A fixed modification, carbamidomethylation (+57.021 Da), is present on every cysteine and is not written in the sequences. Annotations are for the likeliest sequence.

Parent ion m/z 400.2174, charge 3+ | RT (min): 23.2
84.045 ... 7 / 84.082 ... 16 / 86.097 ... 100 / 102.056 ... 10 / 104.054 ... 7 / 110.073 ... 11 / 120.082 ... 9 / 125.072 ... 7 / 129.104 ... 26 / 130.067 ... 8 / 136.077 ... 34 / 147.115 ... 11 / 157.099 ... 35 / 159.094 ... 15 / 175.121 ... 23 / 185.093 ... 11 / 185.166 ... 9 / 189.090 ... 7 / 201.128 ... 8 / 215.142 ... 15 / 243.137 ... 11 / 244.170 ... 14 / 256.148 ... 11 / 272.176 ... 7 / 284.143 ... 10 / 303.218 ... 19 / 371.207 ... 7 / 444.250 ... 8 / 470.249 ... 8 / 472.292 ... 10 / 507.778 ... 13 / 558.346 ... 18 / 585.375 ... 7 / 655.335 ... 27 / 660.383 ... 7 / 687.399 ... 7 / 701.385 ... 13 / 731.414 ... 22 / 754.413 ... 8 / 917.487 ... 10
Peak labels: y1 = 175.121 | y2 = 303.218 | y6 = 731.414 | y7 = 917.487 | y8 2+ = 507.778 | y9 3+ = 371.207 | b2 = 185.093 | a2 = 157.099 | int(LE-CO) = 215.142 | int(LE) = 243.137 | int(PW-CO) = 256.148 | int(PW) = 284.143 | immonium E-H2O = 84.045 | immonium K-NH3 = 84.082 | immonium L/I = 86.097 | immonium E = 102.056 | immonium W = 159.094
Assignment: SPPWALEDKR
Certainty: near certain
Modified residues: none
Elemental formula: C54H83N15O16
Theoretical neutral mass: 1197.6142 Da
Precursor mass error: +13.5 ppm
Backbone bonds with an ion: 6 of 9
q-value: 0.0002
Species: Homo sapiens
Measured neutral mass: 1197.630 Da
Termini: one end was not made by the enzyme

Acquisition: The sample was prepared from Homo sapiens. Sample details: strain: HK-2; material: cells. Protease for the digest: trypsin. Spectra from Q Exactive, fragmentation method HCD.